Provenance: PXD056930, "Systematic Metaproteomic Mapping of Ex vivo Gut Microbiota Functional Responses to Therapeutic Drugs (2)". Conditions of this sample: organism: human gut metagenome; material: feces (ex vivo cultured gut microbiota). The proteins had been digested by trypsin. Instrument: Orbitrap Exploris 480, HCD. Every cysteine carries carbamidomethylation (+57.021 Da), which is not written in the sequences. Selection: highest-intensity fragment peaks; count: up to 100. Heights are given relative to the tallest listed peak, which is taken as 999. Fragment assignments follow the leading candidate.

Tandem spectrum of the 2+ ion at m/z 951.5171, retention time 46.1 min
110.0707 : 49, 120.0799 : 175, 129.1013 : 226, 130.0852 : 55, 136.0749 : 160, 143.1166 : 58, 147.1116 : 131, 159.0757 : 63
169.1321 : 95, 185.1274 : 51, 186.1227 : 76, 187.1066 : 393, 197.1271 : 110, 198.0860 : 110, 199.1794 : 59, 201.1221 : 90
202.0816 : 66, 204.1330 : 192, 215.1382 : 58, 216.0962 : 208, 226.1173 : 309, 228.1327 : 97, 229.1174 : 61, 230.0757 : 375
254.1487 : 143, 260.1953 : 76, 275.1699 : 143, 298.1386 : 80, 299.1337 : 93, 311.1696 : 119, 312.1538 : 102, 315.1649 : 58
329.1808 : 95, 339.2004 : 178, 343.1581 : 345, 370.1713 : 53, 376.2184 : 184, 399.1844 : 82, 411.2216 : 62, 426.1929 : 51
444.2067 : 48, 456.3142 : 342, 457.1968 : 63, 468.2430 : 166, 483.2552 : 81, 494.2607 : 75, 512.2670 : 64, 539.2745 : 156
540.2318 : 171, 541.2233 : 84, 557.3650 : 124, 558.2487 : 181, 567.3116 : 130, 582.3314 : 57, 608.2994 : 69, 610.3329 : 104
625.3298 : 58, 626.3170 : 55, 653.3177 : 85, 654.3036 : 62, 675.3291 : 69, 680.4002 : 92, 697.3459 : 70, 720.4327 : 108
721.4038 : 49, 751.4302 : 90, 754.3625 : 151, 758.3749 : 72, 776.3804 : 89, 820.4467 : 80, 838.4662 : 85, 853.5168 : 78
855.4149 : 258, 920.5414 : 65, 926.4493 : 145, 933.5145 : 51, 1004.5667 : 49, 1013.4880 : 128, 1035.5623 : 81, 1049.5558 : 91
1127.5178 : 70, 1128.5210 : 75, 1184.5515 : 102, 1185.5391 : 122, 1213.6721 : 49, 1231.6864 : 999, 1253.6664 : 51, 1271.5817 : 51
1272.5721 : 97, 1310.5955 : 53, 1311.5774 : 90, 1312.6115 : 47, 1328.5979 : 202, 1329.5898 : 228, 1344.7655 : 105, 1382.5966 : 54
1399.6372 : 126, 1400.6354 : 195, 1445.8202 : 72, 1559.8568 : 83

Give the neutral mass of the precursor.
1901.020 Da, calculated as (m/z − 1.00728) × 2.

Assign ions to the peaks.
{"y1-H2O": 129.1013, "y1-NH3": 130.0852, "immonium Y": 136.0749, "y1": 147.1116, "a2": 202.0816, "b2": 230.0757, "y2": 260.1953, "internal-INT-H2O": 311.1696, "internal-PVD": 312.1538, "a3": 315.1649, "internal-INT": 329.1808, "b3": 343.1581, "internal-PVDS": 399.1844, "internal-DINT": 444.2067, "y4": 456.3142, "b4": 457.1968, "internal-PVDSI": 512.2670, "b5-H2O": 540.2318, "b5-NH3": 541.2233, "y5": 557.3650, "b5": 558.2487, "b6-H2O": 653.3177, "b6-NH3": 654.3036, "internal-PVDSIY": 675.3291, "y6": 720.4327, "y8": 920.5414, "y9": 1035.5623, "y11-H2O": 1213.6721, "y11": 1231.6864, "y12": 1344.7655, "y13": 1445.8202, "y14": 1559.8568}

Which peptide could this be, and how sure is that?
NDINTLPVDSIYTPVLK, probability 0.99

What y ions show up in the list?
y1, y2, y4, y5, y6, y8, y9, y11, y12, y13 and y14.

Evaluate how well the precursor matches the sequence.
Referenced to the computed m/z of 951.5146, the error is +2.7 ppm.

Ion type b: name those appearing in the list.
b2, b3, b4 and b5.

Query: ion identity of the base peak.
m/z 1231.6864 represents y11, namely the last 11 residues (PVDSIYTPVLK), charge 1+.